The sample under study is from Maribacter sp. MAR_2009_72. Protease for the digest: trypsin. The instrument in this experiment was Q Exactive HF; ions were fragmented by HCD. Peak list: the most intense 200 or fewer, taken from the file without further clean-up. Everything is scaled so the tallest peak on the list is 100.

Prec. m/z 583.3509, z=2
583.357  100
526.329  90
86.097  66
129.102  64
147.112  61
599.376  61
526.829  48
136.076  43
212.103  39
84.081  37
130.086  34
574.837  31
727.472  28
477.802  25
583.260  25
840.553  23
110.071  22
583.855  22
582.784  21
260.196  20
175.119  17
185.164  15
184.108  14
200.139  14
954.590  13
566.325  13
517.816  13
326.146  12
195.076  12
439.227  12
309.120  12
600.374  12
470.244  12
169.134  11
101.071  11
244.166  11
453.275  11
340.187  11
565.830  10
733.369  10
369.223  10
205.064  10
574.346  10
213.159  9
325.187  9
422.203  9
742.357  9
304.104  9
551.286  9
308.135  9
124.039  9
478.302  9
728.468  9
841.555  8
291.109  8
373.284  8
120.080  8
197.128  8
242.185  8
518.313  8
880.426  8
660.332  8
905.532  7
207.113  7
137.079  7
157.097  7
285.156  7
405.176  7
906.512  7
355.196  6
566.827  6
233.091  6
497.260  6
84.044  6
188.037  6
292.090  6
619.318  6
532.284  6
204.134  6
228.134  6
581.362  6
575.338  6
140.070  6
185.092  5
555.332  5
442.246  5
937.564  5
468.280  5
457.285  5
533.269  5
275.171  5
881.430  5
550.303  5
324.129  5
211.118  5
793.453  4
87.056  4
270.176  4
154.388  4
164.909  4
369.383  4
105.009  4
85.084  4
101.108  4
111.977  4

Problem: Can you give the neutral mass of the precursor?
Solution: 1164.687 Da [(m/z − 1.00728) × 2].

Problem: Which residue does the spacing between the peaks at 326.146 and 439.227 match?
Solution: Here the gap is 113.081, a match for leucine or isoleucine (L/I) with its residue mass of 113.084.

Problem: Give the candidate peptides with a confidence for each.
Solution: NPNLKPELLK
Confidence: 0.99

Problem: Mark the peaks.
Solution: [(147.112, "y1"), (260.196, "y2"), (373.284, "y3"), (599.376, "y5"), (727.472, "y6"), (840.553, "y7"), (954.590, "y8"), (477.802, "y8²⁺"), (526.329, "y9²⁺"), (212.103, "b2"), (326.146, "b3"), (439.227, "b4"), (906.512, "b8"), (129.102, "y1-H2O"), (130.086, "y1-NH3"), (242.185, "y2-H2O"), (581.362, "y5-H2O"), (937.564, "y8-NH3"), (517.816, "y9-NH3²⁺"), (195.076, "b2-NH3"), (308.135, "b3-H2O"), (309.120, "b3-NH3"), (422.203, "b4-NH3"), (550.303, "b5-NH3"), (87.056, "a1"), (184.108, "a2"), (574.346, "parent-H2O²⁺"), (574.837, "parent-NH3²⁺"), (200.139, "internal-NL-CO"), (228.134, "internal-NL"), (325.187, "internal-PNL"), (340.187, "internal-PEL"), (355.196, "internal-KPE"), (468.280, "internal-LKPE"), (84.044, "immonium E-H2O"), (84.081, "immonium K-NH3"), (86.097, "immonium L/I"), (101.108, "immonium K"), (85.084, "immonium K-NH3 M+1"), (478.302, "y8²⁺ M+1"), (518.313, "y9-NH3²⁺ M+1"), (526.829, "y9²⁺ M+1"), (575.338, "parent-NH3²⁺ M+1"), (600.374, "y5 M+1"), (841.555, "y7 M+1")]

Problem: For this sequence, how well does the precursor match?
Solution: The error is +0.5 ppm, given a calculated m/z of 583.3506.

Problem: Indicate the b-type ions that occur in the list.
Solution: b2, b3, b4 and b8.